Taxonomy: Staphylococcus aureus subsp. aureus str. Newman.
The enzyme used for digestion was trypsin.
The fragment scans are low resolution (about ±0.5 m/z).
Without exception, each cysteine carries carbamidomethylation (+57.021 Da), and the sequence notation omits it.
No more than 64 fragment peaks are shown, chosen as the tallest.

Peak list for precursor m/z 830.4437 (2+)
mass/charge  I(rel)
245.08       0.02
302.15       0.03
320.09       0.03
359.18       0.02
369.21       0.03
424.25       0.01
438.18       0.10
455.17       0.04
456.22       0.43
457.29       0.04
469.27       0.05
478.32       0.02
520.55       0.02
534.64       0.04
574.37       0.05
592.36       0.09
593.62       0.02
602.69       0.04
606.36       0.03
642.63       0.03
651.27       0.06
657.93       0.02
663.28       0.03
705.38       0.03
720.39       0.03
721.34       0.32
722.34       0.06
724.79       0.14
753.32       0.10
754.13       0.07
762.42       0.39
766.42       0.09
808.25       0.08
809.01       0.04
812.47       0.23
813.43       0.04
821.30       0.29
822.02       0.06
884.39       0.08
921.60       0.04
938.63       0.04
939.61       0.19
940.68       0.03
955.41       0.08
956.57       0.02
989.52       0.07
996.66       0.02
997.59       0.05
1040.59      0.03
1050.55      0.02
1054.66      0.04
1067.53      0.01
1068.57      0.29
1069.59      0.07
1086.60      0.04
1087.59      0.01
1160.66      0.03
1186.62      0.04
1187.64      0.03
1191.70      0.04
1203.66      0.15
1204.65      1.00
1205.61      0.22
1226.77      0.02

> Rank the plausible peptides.
* TSNR[+10.0083]HDYALK[+8.0142]PFGK[+8.0142] - 99%

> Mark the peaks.
359.18 -> y3; 438.18 -> y4-18; 456.22 -> y4; 457.29 -> y4 iso1; 469.27 -> b4; 574.37 -> y5-18; 592.36 -> y5; 606.36 -> b5; 705.38 -> y6; 721.34 -> b6; 722.34 -> b6 iso1; 724.79 -> b12^2; 753.32 -> b13^2; 821.30 -> parent-18^2; 884.39 -> b7; 921.60 -> y8-18; 939.61 -> y8; 940.68 -> y8 iso1; 955.41 -> b8; 956.57 -> b8 iso1; 1040.59 -> a9; 1050.55 -> b9-18; 1054.66 -> y9; 1068.57 -> b9; 1069.59 -> b9 iso1; 1186.62 -> b10-18; 1191.70 -> y10; 1204.65 -> b10; 1205.61 -> b10 iso1

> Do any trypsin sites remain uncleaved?
Count: 0.

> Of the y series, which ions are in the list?
y3, y4, y5, y6, y8, y9 and y10.

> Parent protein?
Phosphopentomutase (deoB, A6QDC3), residues 209 to 222.

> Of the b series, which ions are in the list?
b4, b5, b6, b7, b8, b9, b10, b12 and b13.